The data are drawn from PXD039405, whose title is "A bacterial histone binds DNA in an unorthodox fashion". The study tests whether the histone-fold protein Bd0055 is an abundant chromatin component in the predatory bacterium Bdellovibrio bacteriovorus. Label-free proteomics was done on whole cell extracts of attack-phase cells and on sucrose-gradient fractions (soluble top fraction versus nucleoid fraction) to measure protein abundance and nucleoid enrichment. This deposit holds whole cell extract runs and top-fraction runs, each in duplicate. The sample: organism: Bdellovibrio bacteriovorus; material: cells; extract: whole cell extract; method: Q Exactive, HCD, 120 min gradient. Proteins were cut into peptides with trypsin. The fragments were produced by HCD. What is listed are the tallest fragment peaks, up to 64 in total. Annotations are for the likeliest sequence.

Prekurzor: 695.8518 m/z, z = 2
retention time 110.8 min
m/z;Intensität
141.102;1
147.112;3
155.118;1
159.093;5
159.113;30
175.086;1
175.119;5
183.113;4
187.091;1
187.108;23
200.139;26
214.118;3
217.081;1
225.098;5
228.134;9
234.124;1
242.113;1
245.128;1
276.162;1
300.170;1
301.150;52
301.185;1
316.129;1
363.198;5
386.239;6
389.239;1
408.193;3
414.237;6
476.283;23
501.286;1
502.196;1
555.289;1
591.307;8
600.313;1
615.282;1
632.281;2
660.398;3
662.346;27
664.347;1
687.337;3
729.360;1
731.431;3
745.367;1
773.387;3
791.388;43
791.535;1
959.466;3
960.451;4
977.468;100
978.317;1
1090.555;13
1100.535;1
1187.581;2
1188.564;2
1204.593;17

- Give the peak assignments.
  175.119  y1
363.198  y3
476.283  y4
591.307  y5
662.346  y6
791.388  y7
977.468  y8
1090.555  y9
1204.593  y10
187.108  b2
301.150  b3
414.237  b4
600.313  b5
729.360  b6
959.466  y8-H2O
159.113  a2
386.239  a4
687.337  prec-NH3++
200.139  NI-CO internal
214.118  VN internal
228.134  NI internal
300.170  IW internal
316.129  WE internal
502.196  WEAD internal
159.093  immonium W

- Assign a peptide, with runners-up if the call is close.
  SVNIWEADLSTR
Chance of being right: 0.99
Likely also present: SHPFYISGSDNFATAVIEK/3 at m/z 695.01, with y1 147.112, b2 225.098, y3 389.239, b5 632.281, y7 731.431, b6 745.367